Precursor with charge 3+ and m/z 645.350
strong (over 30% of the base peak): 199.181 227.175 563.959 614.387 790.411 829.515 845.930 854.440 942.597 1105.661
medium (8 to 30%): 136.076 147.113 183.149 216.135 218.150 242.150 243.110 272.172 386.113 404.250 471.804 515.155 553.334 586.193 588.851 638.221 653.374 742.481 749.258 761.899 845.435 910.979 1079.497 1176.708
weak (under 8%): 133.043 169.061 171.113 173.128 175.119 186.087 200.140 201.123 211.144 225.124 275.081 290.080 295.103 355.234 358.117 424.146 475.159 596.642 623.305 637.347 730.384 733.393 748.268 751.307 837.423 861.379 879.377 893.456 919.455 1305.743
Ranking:
  ILQGGC[Carbamidomethyl]EAYLSKPISVAK	99%
Modifications: carbamidomethylation on C6; Elemental formula: C86H144N22O26S; Cleavages seen: 15 of 17; Order not fixed by the main ion series: P13-I14, S15-V16
Peak labels:
* 147.113 = y1
* 218.150 = y2
* 404.250 = y4
* 614.387 = y6
* 742.481 = y7
* 829.515 = y8
* 942.597 = y9
* 471.804 = y9^2
* 1105.661 = y10
* 553.334 = y10^2
* 1176.708 = y11
* 588.851 = y11^2
* 1305.743 = y12
* 653.374 = y12^2
* 733.393 = y13^2
* 761.899 = y14^2
* 790.411 = y15^2
* 854.440 = y16^2
* 910.979 = y17^2
* 227.175 = b2
* 355.234 = b3
* 200.140 = y2-H2O
* 201.123 = y2-NH3
* 845.435 = y16-H2O^2
* 845.930 = y16-NH3^2
* 199.181 = a2
* 171.113 = internal VA
* 183.149 = internal PI-CO
* 186.087 = internal QG
* 211.144 = internal PI
* 216.135 = internal SK
* 242.150 = internal LQ
* 243.110 = internal QGG
* 275.081 = internal GGC[Carbamidomethyl]
* 290.080 = internal C[Carbamidomethyl]E
* 133.043 = immonium C(cam)
* 136.076 = immonium Y

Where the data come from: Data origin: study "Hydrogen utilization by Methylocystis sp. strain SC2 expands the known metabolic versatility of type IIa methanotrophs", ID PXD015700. Source organism: Methylocystis hydrogenophila. Recorded for this sample: strain: SC2; material: cells. Cleavage enzyme: trypsin. Data acquired on Q Exactive.